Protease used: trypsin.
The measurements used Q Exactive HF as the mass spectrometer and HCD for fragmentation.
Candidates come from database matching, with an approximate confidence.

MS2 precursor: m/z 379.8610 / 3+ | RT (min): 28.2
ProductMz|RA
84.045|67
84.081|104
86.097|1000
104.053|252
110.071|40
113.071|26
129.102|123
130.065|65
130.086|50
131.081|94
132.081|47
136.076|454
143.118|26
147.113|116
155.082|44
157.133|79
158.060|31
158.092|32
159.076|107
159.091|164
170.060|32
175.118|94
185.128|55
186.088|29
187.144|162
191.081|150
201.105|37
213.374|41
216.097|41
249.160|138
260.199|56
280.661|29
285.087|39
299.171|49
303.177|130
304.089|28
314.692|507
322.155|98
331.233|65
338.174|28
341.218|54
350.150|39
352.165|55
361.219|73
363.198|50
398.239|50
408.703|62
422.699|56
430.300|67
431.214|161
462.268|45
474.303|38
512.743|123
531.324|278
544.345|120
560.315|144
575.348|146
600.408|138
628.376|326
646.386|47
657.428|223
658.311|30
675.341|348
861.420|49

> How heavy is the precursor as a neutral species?
The neutral mass is 1136.561 Da, from (m/z − 1.00728) × 3.

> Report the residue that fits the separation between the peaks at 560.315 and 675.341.
Peak-to-peak difference 115.026; matches aspartate (D), residue mass 115.027.

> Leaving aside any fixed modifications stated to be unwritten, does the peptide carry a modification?
Negative.

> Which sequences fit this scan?
IYWDKEQR
How sure: high, 99%

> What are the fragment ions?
{"imm(E-18)": 84.045, "imm(K-17)": 84.081, "imm(L/I)": 86.097, "imm(Y)": 136.076, "y_1-17": 158.092, "imm(W)": 159.091, "y_1": 175.118, "a_2": 249.160, "y_4^2+": 280.661, "y_2": 303.177, "y_5^2+": 338.174, "y_6-17^2+": 422.699, "y_6^2+": 431.214, "y_7^2+": 512.743, "y_4": 560.315, "y_5-17": 658.311, "y_5": 675.341, "y_6": 861.420}
Likely co-fragmented peptide: TGGLVAIK (2+, m/z 379.74): y_1 147.113, b_2 159.076, b_3 216.097, y_2 260.199, y_3 331.233, y_4 430.300, y_6 600.408, y_7 657.428